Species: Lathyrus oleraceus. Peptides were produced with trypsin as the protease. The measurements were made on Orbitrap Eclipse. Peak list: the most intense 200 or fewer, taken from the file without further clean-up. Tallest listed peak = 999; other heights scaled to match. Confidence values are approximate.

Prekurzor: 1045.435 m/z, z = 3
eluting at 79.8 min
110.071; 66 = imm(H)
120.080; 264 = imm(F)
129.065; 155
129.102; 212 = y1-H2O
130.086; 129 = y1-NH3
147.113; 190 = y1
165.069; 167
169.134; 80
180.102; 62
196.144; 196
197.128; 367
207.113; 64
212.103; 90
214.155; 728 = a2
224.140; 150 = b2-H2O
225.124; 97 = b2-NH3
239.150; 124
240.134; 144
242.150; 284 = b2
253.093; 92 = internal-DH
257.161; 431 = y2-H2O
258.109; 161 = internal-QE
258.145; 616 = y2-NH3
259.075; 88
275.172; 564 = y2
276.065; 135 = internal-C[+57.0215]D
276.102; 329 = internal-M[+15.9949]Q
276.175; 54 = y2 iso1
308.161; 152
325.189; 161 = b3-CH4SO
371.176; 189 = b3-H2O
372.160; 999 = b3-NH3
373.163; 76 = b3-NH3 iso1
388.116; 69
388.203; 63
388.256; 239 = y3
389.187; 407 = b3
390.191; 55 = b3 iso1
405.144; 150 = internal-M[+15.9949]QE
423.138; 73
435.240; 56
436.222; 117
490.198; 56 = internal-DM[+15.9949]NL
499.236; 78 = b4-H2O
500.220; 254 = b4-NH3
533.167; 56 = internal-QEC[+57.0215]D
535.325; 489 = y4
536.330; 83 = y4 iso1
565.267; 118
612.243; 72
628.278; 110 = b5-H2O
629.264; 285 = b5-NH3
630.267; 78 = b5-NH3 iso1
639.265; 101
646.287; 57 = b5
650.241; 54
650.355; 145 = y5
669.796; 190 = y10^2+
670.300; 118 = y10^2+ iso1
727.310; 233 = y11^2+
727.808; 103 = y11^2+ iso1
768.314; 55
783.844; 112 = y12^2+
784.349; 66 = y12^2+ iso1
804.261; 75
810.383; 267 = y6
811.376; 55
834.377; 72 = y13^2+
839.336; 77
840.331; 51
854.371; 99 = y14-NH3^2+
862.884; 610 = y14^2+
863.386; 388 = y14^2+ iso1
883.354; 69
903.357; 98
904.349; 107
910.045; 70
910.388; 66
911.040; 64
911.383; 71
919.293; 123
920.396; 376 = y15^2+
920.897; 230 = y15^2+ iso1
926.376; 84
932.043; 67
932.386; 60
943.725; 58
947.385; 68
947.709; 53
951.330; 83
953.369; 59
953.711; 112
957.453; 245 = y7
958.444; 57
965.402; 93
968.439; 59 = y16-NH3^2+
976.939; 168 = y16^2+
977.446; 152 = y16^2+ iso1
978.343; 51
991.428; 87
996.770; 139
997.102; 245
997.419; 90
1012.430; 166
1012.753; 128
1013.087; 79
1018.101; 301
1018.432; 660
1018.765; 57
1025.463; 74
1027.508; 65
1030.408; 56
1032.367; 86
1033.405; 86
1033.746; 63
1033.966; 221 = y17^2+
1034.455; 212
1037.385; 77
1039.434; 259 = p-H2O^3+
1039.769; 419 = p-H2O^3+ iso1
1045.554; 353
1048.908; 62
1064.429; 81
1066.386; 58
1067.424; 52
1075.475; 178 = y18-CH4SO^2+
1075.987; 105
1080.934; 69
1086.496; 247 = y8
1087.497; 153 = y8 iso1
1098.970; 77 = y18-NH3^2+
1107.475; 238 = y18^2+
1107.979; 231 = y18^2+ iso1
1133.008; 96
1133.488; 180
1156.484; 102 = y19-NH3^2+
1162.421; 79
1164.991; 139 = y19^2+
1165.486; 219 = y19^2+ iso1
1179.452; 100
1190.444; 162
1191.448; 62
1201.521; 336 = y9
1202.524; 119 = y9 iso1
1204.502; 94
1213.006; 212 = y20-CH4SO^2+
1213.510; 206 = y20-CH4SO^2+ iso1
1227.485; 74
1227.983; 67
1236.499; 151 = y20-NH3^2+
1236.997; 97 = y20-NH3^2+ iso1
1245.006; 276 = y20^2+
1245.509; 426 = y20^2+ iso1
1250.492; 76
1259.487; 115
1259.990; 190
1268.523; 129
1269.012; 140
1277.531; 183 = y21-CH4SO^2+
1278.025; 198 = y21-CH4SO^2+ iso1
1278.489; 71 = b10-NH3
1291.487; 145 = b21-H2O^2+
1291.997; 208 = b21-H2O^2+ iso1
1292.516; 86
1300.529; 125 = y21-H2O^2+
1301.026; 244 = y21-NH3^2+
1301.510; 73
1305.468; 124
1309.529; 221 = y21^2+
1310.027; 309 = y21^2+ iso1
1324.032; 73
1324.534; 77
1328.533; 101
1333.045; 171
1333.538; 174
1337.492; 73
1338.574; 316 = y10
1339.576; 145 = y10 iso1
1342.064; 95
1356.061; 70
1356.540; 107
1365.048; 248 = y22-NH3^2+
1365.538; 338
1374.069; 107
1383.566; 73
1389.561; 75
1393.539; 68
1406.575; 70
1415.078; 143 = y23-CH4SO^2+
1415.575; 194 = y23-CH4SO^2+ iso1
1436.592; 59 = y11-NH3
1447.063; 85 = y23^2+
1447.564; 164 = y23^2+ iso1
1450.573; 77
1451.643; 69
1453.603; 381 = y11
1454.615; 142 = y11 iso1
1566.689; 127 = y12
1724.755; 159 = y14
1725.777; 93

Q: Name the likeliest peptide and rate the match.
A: QIM[+15.9949]QEC[+57.0215]DM[+15.9949]NLDGTIDHDEFC[+57.0215]DFIQK (confidence 0.99)

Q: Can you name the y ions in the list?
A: y1, y2, y3, y4, y5, y6, y7, y8, y9, y10, y11, y12, y13, y14, y15, y16, y17, y18, y19, y20, y21 and y23.

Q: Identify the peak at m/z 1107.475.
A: The peak at m/z 1107.475 comes from y18^2+, that is, the last 18 residues (MNLDGTIDHDEFCDFIQK), charge 2+.

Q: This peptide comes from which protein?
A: EF-hand domain-containing protein (KIW84_046221, A0A9D4XQE1, Pisum sativum), residues 73 to 97.